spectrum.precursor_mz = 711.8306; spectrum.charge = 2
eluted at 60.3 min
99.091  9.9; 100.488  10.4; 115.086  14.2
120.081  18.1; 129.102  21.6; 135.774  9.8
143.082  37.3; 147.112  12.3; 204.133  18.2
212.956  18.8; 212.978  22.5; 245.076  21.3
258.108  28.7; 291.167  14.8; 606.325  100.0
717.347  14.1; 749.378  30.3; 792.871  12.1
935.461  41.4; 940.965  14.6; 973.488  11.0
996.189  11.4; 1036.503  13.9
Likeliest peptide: AADETWE(+14.02)PFASGK
Probability correct: 90%
Mods: methylation on E7
Elemental formula: C64H91N15O22
Theoretical neutral mass: 1421.6463 Da
Precursor mass error: +0.2 ppm
Explained intensity: 73%
Source protein: Transthyretin (TTR, O46375)
Protein positions: 56-68
Taxon: Bos taurus
Fragment matches: 147.112 is y1, 204.133 is y2, 291.167 is y3, 606.325 is y6, 749.378 is y7, 935.461 is y8, 1036.503 is y9, 143.082 is b2, 258.108 is b3, 129.102 is y1-H2O, 115.086 is a2, 245.076 is int(DE), 120.081 is immonium F

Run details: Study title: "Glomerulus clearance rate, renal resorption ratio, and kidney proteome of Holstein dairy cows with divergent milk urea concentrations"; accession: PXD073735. The sample material stems from Bos taurus. Sample conditions: strain: German Holstein; material: kidney cortex and medulla; medium: total mixed ration, 15% crude protein. For digestion, trypsin was used. The instrument used was Q Exactive HF.